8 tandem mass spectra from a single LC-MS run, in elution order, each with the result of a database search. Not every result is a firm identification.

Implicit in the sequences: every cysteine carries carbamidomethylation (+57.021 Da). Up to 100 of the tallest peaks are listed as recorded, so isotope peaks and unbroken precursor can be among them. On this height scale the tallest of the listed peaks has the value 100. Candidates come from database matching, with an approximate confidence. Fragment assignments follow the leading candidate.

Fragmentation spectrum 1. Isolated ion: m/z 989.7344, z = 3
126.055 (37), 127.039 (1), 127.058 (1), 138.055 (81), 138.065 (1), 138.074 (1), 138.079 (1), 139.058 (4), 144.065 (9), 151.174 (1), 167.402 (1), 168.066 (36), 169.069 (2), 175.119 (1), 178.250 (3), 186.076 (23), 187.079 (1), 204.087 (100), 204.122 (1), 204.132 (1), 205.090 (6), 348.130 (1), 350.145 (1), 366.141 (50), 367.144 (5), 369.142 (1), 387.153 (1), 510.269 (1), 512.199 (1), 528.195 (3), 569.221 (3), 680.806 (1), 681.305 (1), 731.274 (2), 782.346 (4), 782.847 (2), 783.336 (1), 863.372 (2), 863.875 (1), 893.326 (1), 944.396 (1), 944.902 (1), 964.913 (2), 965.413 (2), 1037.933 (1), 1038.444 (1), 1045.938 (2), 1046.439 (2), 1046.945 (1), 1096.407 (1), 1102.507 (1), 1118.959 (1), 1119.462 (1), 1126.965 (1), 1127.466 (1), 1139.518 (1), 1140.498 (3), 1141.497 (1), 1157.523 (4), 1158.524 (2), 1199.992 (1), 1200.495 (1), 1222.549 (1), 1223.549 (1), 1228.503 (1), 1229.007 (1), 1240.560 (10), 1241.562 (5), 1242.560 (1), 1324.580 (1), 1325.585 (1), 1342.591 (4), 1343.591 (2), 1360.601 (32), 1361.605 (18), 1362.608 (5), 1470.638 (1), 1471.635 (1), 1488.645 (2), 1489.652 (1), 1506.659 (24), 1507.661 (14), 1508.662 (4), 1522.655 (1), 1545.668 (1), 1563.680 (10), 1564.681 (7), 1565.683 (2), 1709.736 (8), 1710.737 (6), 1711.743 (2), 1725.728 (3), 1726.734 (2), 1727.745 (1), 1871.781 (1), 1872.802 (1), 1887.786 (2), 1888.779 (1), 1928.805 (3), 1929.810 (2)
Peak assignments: no assignments
Leading candidate: unknown

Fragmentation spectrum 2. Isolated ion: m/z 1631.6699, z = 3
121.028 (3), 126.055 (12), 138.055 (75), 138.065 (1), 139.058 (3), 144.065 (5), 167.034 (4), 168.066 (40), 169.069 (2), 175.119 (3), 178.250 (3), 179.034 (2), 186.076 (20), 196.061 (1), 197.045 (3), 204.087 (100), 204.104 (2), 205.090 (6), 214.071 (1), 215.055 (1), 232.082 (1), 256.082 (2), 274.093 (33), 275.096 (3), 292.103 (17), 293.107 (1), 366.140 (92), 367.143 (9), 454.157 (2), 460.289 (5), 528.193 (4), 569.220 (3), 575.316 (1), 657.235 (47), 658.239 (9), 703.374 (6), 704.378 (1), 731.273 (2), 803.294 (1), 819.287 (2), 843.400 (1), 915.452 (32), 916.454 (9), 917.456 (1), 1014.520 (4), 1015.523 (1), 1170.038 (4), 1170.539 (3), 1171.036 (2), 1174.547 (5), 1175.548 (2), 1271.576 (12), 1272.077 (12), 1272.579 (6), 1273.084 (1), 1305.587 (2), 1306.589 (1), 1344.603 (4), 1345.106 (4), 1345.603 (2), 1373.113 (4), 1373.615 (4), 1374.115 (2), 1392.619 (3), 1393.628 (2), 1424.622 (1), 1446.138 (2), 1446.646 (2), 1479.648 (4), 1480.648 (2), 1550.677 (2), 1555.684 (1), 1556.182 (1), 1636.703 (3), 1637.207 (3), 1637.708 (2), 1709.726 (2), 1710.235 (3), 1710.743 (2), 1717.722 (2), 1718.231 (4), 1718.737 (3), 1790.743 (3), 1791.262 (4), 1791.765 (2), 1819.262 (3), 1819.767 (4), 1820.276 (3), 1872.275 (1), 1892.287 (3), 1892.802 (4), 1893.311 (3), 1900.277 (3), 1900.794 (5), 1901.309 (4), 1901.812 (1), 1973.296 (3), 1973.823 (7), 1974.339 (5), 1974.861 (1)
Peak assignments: HexNAc fragment oxonium 138.055, HexNAc fragment oxonium iso1 139.058, HexNAc fragment oxonium 144.065, HexNAc-2H2O oxonium 168.066, HexNAc-2H2O oxonium iso1 169.069, y1 175.119, HexNAc-H2O oxonium 186.076, HexNAc oxonium 204.087, HexNAc oxonium iso1 205.090, NeuAc-H2O oxonium 274.093, NeuAc-H2O oxonium iso1 275.096, NeuAc oxonium 292.103, NeuAc oxonium iso1 293.107, HexHexNAc oxonium 366.140, HexHexNAc oxonium iso1 367.143, y4 460.289, Hex2HexNAc oxonium 528.193, y5 575.316, HexHexNAcNeuAc oxonium 657.235, HexHexNAcNeuAc oxonium iso1 658.239, y6 703.374, y6 iso1 704.378, b8-NH3 843.400, y8 915.452, y8 iso1 916.454, y8 iso2 917.456, y9 1014.520, y9 iso1 1015.523, Y0^2 1170.038, Y0^2 iso1 1170.539, Y0^2 iso2 1171.036, y10 1174.547, y10 iso1 1175.548, Y1^2 1271.576, Y1^2 iso1 1272.077, Y1^2 iso2 1272.579, Y1^2 iso3 1273.084, y11 1305.587, y11 iso1 1306.589, Y1+Fuc^2 1344.603, Y1+Fuc^2 iso1 1345.106, Y1+Fuc^2 iso2 1345.603, Y2^2 1373.113, Y2^2 iso1 1373.615, Y2^2 iso2 1374.115, y12 1392.619, y12 iso1 1393.628, b13 1424.622, Y2+Fuc^2 1446.138, Y2+Fuc^2 iso1 1446.646, y13 1479.648, y13 iso1 1480.648, y14 1550.677, b15 1636.703, b15 iso1 1637.708
Leading candidate: GLTFQQN[Glycan:HexNAc5Hex5Fuc1NeuAc2]ASSMCVPDQDTAIR
P(correct): 90%
Intensity explained: 83%

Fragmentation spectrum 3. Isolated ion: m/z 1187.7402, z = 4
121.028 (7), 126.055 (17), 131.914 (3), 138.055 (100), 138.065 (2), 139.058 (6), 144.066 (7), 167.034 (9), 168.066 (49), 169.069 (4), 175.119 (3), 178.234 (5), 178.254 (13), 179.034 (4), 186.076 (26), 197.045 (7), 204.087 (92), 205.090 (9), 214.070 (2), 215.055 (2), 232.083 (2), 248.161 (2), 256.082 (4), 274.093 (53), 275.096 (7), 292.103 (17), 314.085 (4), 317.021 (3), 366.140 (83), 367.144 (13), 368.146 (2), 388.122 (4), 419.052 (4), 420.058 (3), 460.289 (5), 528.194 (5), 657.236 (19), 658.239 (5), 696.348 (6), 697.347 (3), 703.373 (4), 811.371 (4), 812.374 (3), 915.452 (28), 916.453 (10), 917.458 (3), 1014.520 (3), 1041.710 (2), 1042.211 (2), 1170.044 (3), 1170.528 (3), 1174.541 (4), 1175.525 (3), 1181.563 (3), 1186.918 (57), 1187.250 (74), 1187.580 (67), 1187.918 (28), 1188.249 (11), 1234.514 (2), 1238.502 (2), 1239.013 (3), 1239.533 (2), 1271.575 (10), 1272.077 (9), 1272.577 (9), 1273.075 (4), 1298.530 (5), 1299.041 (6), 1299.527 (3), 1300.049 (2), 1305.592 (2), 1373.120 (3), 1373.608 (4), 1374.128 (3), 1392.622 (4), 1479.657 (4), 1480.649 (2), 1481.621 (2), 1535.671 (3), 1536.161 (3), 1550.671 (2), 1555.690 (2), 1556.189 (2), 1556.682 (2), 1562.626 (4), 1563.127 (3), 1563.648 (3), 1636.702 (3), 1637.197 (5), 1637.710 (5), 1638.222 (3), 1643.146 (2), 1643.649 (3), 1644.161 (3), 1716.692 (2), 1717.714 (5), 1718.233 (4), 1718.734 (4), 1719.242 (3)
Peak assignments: HexNAc fragment oxonium 138.055, HexNAc fragment oxonium iso1 139.058, HexNAc fragment oxonium 144.066, HexNAc-2H2O oxonium 168.066, HexNAc-2H2O oxonium iso1 169.069, y1 175.119, HexNAc-H2O oxonium 186.076, HexNAc oxonium 204.087, HexNAc oxonium iso1 205.090, NeuAc-H2O oxonium 274.093, NeuAc-H2O oxonium iso1 275.096, NeuAc oxonium 292.103, HexHexNAc oxonium 366.140, HexHexNAc oxonium iso1 367.144, HexHexNAc oxonium iso2 368.146, y4 460.289, Hex2HexNAc oxonium 528.194, HexHexNAcNeuAc oxonium 657.236, HexHexNAcNeuAc oxonium iso1 658.239, y6 703.373, y8 915.452, y8 iso1 916.453, y8 iso2 917.458, y9 1014.520, Y0^2 1170.044, y10 1174.541, Y1^2 1271.575, Y1^2 iso1 1272.077, Y1^2 iso2 1272.577, Y1^2 iso3 1273.075, y11 1305.592, Y2^2 1373.120, y12 1392.622, y13 1479.657, y13 iso1 1480.649, b15 1636.702, b15 iso1 1637.710
Leading candidate: GLTFQQN[Glycan:HexNAc5Hex5NeuAc2]ASSMCVPDQDTAIR via the M+1 peak
P(correct): 90%
Intensity explained: 57%

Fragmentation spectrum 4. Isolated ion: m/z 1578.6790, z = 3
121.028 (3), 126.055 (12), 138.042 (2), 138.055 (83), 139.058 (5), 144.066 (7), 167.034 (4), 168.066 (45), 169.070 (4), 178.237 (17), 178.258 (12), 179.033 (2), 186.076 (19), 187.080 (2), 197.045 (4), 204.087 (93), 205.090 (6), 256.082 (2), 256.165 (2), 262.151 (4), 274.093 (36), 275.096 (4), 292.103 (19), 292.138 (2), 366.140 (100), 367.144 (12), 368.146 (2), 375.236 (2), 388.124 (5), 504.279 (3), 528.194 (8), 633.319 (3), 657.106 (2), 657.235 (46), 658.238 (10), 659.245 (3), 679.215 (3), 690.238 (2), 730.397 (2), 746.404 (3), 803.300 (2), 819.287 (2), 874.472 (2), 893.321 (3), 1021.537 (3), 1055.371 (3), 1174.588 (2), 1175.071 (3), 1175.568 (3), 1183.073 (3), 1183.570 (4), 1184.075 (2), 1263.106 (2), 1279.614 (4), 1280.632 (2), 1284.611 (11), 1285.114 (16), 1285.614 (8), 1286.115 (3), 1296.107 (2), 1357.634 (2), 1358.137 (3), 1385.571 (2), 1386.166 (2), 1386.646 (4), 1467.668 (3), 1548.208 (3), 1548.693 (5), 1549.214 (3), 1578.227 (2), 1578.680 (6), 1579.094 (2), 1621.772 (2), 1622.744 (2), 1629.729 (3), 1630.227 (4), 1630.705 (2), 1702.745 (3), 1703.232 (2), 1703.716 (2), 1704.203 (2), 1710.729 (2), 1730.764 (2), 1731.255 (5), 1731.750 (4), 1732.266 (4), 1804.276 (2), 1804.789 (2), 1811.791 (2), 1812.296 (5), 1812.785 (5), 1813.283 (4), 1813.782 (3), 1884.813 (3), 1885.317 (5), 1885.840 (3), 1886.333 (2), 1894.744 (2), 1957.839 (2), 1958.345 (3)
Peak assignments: HexNAc fragment oxonium 138.055, HexNAc fragment oxonium iso1 139.058, HexNAc fragment oxonium 144.066, HexNAc-2H2O oxonium 168.066, HexNAc-2H2O oxonium iso1 169.070, HexNAc-H2O oxonium 186.076, HexNAc-H2O oxonium iso1 187.080, HexNAc oxonium 204.087, HexNAc oxonium iso1 205.090, b3 256.165, y2 262.151, NeuAc-H2O oxonium 274.093, NeuAc-H2O oxonium iso1 275.096, NeuAc oxonium 292.103, HexHexNAc oxonium 366.140, HexHexNAc oxonium iso1 367.144, HexHexNAc oxonium iso2 368.146, y3 375.236, y4 504.279, Hex2HexNAc oxonium 528.194, y5 633.319, HexHexNAcNeuAc oxonium 657.235, HexHexNAcNeuAc oxonium iso1 658.238, HexHexNAcNeuAc oxonium iso2 659.245, b8 730.397, y6 746.404, y7 874.472, y8 1021.537, Y0^2 1183.073, Y0^2 iso1 1183.570, Y0^2 iso2 1184.075, y11 1279.614, Y1^2 1284.611, Y1^2 iso1 1285.114, Y1^2 iso2 1285.614, Y1^2 iso3 1286.115, Y1+Fuc^2 1357.634, Y1+Fuc^2 iso1 1358.137, Y2^2 1386.166, Y4^2 1548.208
Leading candidate: AALAAFNAQNNGSNFQLEEISR with an N-glycan of about 2368 Da, composition not settled, taking the precursor as the M+1 isotope peak
P(correct): 90%

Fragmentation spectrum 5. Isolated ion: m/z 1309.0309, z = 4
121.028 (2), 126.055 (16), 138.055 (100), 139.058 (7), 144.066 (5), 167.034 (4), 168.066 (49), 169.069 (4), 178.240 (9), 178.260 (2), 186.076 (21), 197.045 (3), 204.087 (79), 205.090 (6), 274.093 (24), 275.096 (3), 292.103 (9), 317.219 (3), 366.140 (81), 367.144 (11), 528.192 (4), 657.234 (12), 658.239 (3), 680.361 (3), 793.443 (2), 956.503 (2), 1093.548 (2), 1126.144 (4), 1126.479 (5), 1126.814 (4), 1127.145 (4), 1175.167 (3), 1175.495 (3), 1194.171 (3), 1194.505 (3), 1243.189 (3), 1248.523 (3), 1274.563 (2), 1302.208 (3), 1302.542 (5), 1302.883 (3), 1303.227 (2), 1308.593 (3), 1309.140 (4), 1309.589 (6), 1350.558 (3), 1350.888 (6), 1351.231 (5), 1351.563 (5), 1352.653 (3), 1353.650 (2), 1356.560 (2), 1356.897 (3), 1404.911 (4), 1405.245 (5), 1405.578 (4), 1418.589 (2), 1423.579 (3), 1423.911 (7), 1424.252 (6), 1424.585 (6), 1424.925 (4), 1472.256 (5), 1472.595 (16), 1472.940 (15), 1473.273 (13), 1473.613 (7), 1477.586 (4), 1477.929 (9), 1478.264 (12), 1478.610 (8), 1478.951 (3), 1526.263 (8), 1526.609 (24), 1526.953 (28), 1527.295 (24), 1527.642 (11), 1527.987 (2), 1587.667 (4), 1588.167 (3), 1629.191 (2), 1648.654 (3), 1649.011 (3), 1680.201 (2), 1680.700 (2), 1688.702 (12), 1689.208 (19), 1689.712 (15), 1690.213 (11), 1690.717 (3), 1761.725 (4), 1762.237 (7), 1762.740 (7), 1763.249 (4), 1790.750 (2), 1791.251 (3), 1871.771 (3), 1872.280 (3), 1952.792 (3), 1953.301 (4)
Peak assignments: HexNAc fragment oxonium 138.055, HexNAc fragment oxonium iso1 139.058, HexNAc fragment oxonium 144.066, HexNAc-2H2O oxonium 168.066, HexNAc-2H2O oxonium iso1 169.069, HexNAc-H2O oxonium 186.076, HexNAc oxonium 204.087, HexNAc oxonium iso1 205.090, NeuAc-H2O oxonium 274.093, NeuAc-H2O oxonium iso1 275.096, NeuAc oxonium 292.103, y3 317.219, HexHexNAc oxonium 366.140, HexHexNAc oxonium iso1 367.144, Hex2HexNAc oxonium 528.192, HexHexNAcNeuAc oxonium 657.234, HexHexNAcNeuAc oxonium iso1 658.239, y6 680.361, y7 793.443, y8 956.503, y9 1093.548, Y1^3 1126.144, Y1^3 iso1 1126.479, Y1^3 iso2 1126.814, Y1^3 iso3 1127.145, y12 1352.653, y12 iso1 1353.650, Y1^2 1688.702, Y1^2 iso1 1689.208, Y1^2 iso2 1689.712, Y1^2 iso3 1690.213, Y1+Fuc^2 1761.725, Y1+Fuc^2 iso1 1762.237, Y1+Fuc^2 iso2 1762.740, Y1+Fuc^2 iso3 1763.249
Leading candidate: WN[Glycan:HexNAc4Hex5Fuc1NeuAc1]CTDHVCDATCSTIGMAHYLTFDGLK
P(correct): 90%
Intensity explained: 59%

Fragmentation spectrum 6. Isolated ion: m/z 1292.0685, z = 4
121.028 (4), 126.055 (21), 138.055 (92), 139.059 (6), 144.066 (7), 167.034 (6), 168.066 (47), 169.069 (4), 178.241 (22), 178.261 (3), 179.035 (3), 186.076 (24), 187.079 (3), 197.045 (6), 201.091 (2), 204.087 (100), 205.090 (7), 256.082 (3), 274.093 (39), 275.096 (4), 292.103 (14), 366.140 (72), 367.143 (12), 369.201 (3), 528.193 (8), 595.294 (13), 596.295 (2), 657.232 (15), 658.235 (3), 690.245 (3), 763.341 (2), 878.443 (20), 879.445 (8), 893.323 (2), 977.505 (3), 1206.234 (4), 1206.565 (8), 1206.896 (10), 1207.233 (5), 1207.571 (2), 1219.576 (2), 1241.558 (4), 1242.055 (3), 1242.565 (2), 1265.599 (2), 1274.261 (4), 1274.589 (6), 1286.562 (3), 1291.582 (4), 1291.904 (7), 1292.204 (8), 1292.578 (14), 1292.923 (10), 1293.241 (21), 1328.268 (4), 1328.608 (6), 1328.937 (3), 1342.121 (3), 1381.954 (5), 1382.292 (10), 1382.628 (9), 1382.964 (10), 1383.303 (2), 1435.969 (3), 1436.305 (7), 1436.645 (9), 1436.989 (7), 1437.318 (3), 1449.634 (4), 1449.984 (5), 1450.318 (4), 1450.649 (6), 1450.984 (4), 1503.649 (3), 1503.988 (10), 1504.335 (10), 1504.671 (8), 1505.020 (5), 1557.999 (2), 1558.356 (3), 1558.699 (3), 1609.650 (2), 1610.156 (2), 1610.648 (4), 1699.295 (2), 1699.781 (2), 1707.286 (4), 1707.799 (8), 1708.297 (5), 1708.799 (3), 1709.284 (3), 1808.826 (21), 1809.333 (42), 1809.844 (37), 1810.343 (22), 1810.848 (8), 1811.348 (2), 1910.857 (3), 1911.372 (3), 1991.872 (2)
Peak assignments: HexNAc fragment oxonium 138.055, HexNAc fragment oxonium iso1 139.059, HexNAc fragment oxonium 144.066, HexNAc-2H2O oxonium 168.066, HexNAc-2H2O oxonium iso1 169.069, HexNAc-H2O oxonium 186.076, HexNAc-H2O oxonium iso1 187.079, HexNAc oxonium 204.087, HexNAc oxonium iso1 205.090, NeuAc-H2O oxonium 274.093, NeuAc-H2O oxonium iso1 275.096, NeuAc oxonium 292.103, HexHexNAc oxonium 366.140, HexHexNAc oxonium iso1 367.143, y3 369.201, Hex2HexNAc oxonium 528.193, y5 595.294, y5 iso1 596.295, HexHexNAcNeuAc oxonium 657.232, HexHexNAcNeuAc oxonium iso1 658.235, y8 878.443, y8 iso1 879.445, y9 977.505, Y1^3 1206.234, Y1^3 iso1 1206.565, Y1^3 iso2 1206.896, Y1^3 iso3 1207.233, b12 1219.576, y23^2 1241.558, y23^2 iso1 1242.055, y23^2 iso2 1242.565, Y4^3 1381.954, Y4^3 iso1 1382.292, Y4^3 iso2 1382.628, Y4^3 iso3 1382.964, Y5^3 1435.969, Y5^3 iso1 1436.305, Y5^3 iso2 1436.645, Y5^3 iso3 1436.989, Y0^2 1707.286, Y0^2 iso1 1707.799, Y0^2 iso2 1708.297, Y0^2 iso3 1708.799, Y1^2 1808.826, Y1^2 iso1 1809.333, Y1^2 iso2 1809.844, Y1^2 iso3 1810.343
Leading candidate: SLGNVN[Glycan:HexNAc4Hex4NeuAc1]FTVSAEALESQELCGTEVPSVPEHGR
P(correct): 90%
Intensity explained: 73%

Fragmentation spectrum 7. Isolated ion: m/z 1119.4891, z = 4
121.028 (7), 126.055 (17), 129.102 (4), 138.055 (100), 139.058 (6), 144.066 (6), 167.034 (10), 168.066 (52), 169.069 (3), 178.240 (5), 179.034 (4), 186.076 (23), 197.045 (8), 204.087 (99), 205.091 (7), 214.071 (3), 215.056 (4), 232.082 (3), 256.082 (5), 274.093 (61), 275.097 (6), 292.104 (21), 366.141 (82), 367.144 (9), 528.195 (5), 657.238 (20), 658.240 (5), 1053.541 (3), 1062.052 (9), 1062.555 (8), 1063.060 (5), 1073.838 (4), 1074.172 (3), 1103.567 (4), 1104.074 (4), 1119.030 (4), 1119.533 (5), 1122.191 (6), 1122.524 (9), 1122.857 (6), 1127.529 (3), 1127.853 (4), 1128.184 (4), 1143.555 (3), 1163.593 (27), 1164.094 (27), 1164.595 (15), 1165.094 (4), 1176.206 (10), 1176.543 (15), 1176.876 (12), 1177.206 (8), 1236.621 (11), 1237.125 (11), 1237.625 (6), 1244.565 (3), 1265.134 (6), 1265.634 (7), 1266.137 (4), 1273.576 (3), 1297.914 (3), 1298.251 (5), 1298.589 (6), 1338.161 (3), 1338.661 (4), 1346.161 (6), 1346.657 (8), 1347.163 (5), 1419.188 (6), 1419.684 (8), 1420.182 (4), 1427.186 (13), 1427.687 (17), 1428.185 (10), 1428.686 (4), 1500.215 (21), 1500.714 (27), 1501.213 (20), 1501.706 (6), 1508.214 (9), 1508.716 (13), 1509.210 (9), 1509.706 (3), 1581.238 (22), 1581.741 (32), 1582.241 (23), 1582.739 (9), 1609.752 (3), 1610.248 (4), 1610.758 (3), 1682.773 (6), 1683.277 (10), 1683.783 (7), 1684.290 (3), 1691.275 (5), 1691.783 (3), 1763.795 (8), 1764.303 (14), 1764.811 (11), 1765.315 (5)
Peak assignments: y1-H2O 129.102, HexNAc fragment oxonium 138.055, HexNAc fragment oxonium iso1 139.058, HexNAc fragment oxonium 144.066, HexNAc-2H2O oxonium 168.066, HexNAc-2H2O oxonium iso1 169.069, HexNAc-H2O oxonium 186.076, HexNAc oxonium 204.087, HexNAc oxonium iso1 205.091, NeuAc-H2O oxonium 274.093, NeuAc-H2O oxonium iso1 275.097, NeuAc oxonium 292.104, HexHexNAc oxonium 366.141, HexHexNAc oxonium iso1 367.144, Hex2HexNAc oxonium 528.195, HexHexNAcNeuAc oxonium 657.238, HexHexNAcNeuAc oxonium iso1 658.240, Y0^2 1062.052, Y0^2 iso1 1062.555, Y0^2 iso2 1063.060, b10 1143.555, Y1^2 1163.593, Y1^2 iso1 1164.094, Y1^2 iso2 1164.595, Y1^2 iso3 1165.094, Y1+Fuc^2 1236.621, Y1+Fuc^2 iso1 1237.125, Y1+Fuc^2 iso2 1237.625, Y2^2 1265.134, Y2^2 iso1 1265.634, Y2^2 iso2 1266.137, Y2+Fuc^2 1338.161, Y2+Fuc^2 iso1 1338.661, Y3^2 1346.161, Y3^2 iso1 1346.657, Y3^2 iso2 1347.163, Y4^2 1427.186, Y4^2 iso1 1427.687, Y4^2 iso2 1428.185, Y4^2 iso3 1428.686, Y5^2 1508.214, Y5^2 iso1 1508.716, Y5^2 iso2 1509.210, Y5^2 iso3 1509.706
Leading candidate: VDKDLQSLEDILHQVEN[Glycan:HexNAc4Hex5Fuc1NeuAc2]K via the M+1 peak
P(correct): 90%
Intensity explained: 63%

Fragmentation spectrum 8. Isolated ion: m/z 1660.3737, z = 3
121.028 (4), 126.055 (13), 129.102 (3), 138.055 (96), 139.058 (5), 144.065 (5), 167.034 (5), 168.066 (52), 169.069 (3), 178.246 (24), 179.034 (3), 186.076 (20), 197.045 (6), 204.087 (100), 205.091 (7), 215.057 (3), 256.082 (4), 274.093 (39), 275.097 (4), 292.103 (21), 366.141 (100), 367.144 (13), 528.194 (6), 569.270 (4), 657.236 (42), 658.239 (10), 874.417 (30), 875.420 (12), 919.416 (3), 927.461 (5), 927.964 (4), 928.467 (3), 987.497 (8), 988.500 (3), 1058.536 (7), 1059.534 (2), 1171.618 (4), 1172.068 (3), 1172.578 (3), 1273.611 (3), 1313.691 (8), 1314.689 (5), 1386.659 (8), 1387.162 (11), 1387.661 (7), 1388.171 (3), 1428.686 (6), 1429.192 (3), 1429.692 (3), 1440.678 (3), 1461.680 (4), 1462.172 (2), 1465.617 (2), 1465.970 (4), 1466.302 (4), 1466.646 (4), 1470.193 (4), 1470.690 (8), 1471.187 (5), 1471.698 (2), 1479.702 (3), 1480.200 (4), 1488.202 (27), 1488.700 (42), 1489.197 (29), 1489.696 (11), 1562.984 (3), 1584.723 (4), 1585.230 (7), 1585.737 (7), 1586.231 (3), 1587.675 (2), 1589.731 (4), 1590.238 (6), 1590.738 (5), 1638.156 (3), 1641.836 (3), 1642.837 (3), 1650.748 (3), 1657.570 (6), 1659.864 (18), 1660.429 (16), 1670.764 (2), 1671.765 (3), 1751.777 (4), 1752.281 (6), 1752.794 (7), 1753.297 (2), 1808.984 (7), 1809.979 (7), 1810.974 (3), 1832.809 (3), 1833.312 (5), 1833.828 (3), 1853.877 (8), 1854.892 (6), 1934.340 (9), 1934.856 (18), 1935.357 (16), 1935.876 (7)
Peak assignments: HexNAc fragment oxonium 138.055, HexNAc fragment oxonium iso1 139.058, HexNAc fragment oxonium 144.065, HexNAc-2H2O oxonium 168.066, HexNAc-2H2O oxonium iso1 169.069, HexNAc-H2O oxonium 186.076, HexNAc oxonium 204.087, HexNAc oxonium iso1 205.091, NeuAc-H2O oxonium 274.093, NeuAc-H2O oxonium iso1 275.097, NeuAc oxonium 292.103, HexHexNAc oxonium 366.141, HexHexNAc oxonium iso1 367.144, Hex2HexNAc oxonium 528.194, y5 569.270, HexHexNAcNeuAc oxonium 657.236, HexHexNAcNeuAc oxonium iso1 658.239, y8 874.417, y8 iso1 875.420, b9 919.416, y18^2 927.461, y18^2 iso1 927.964, y18^2 iso2 928.467, y9 987.497, y9 iso1 988.500, y10 1058.536, y10 iso1 1059.534, y11 1171.618, y23^2 1172.068, y23^2 iso1 1172.578, y13 1313.691, y13 iso1 1314.689, Y0^2 1386.659, Y0^2 iso1 1387.162, Y0^2 iso2 1387.661, Y0^2 iso3 1388.171, Y1^2 1488.202, Y1^2 iso1 1488.700, Y1^2 iso2 1489.197, Y1^2 iso3 1489.696, Y2^2 1589.731, Y2^2 iso1 1590.238, Y2^2 iso2 1590.738, y16 1641.836, y16 iso1 1642.837, Y3^2 1670.764, Y4^2 1751.777, Y4^2 iso1 1752.281, Y4^2 iso2 1752.794, Y4^2 iso3 1753.297, Y5^2 1832.809, Y5^2 iso1 1833.312, Y5^2 iso2 1833.828
Leading candidate: N[Glycan:HexNAc4Hex5NeuAc2]ISDGFDGIPDNVDAALALPAHSYSGR via the M+2 peak
P(correct): 90%
Intensity explained: 74%

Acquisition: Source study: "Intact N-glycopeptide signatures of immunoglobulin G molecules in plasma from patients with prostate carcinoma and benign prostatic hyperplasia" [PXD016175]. The sample material stems from Homo sapiens. Digest: trypsin. The instrument was Orbitrap Fusion Lumos, and the fragmentation method was HCD.